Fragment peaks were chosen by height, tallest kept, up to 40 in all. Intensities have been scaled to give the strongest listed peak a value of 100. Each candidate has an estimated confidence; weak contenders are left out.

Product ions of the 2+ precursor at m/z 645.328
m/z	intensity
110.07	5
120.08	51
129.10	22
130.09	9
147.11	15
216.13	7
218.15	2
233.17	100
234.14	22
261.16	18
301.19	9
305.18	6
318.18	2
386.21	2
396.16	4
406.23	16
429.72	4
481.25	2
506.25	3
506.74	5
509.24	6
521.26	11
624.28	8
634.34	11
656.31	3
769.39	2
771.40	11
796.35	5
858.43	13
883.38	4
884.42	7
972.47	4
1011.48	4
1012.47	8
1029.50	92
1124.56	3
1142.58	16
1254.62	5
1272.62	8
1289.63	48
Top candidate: FIGNSHLDTASK [99%]
Molecular formula: C56H88N16O19; Calculated mass: 1288.6412 Da; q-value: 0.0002; Order not fixed by the main ion series: none
Fragment assignments:
y1	147.11
y2	234.14
y3	305.18
y4	406.23
y5	521.26
y6	634.34
y7	771.40
y7²⁺	386.21
y8	858.43
y8²⁺	429.72
y9	972.47
y10	1029.50
y11	1142.58
b2	261.16
b3	318.18
b6	656.31
b7	769.39
b8	884.42
y1-H2O	129.10
y1-NH3	130.09
y2-H2O	216.13
y10-H2O	1011.48
y10-NH3	1012.47
y10-H2O²⁺	506.25
y10-NH3²⁺	506.74
y11-H2O	1124.56
a2	233.17
internal GNSH	396.16
imm. H	110.07
imm. F	120.08

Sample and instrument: The biological source of the sample is Verticillium dahliae JR2. Sample conditions: strain: JR2; material: mycelium; medium: simulated xylem medium; time: 2 days; extract: GFP pull-down eluate. Protease used: trypsin. The data come from Q Exactive HF. Fragment peaks have been charge-reduced to 1+ wherever their charge could be determined.